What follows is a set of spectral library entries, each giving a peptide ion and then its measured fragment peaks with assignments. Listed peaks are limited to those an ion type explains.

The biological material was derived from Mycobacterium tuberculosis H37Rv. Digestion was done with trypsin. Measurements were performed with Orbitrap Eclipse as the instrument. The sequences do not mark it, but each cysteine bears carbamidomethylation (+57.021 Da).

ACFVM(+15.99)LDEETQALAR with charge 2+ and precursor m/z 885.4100
120.080 Th / 99 [immonium F]
158.093 Th / 16 [y1-NH3]
175.118 Th / 100 [y1]
232.074 Th / 61 [b2]
379.142 Th / 27 [b3]
659.378 Th / 18 [y6]
788.423 Th / 20 [y7]
917.460 Th / 42 [y8]
1032.486 Th / 57 [y9]
1228.607 Th / 48 [y11-CH4SO]
Assignment confidence: highly likely

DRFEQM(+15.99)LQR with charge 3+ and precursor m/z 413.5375
120.081 Th / 42 [immonium F]
158.093 Th / 26 [y1-NH3]
175.119 Th / 100 [y1]
255.109 Th / 31 [b2-NH3]
272.135 Th / 28 [b2]
303.178 Th / 51 [y2]
392.206 Th / 25 [p-CH4SO³⁺]
416.263 Th / 68 [y3]
419.205 Th / 18 [b3]
499.302 Th / 25 [y4-CH4SO]
548.248 Th / 59 [b4]
676.304 Th / 33 [b5]
Assignment confidence: almost certain

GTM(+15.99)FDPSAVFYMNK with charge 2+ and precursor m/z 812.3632
120.081 Th / 63 [immonium F]
129.103 Th / 31 [y1-H2O]
130.086 Th / 22 [y1-NH3]
136.076 Th / 62 [immonium Y]
147.113 Th / 28 [y1]
238.119 Th / 21 [internal-PSA-H2O]
256.129 Th / 26 [internal-PSA]
261.156 Th / 43 [y2]
288.100 Th / 28 [b3-H2O]
306.113 Th / 15 [b3]
355.199 Th / 30 [internal-PSAV]
392.195 Th / 34 [y3]
410.139 Th / 17 [internal-M(+15.99)FD]
502.267 Th / 22 [internal-PSAVF]
555.258 Th / 40 [y4]
702.330 Th / 35 [y5]
801.401 Th / 18 [y6]
1056.521 Th / 100 [y9]
Assignment confidence: almost certain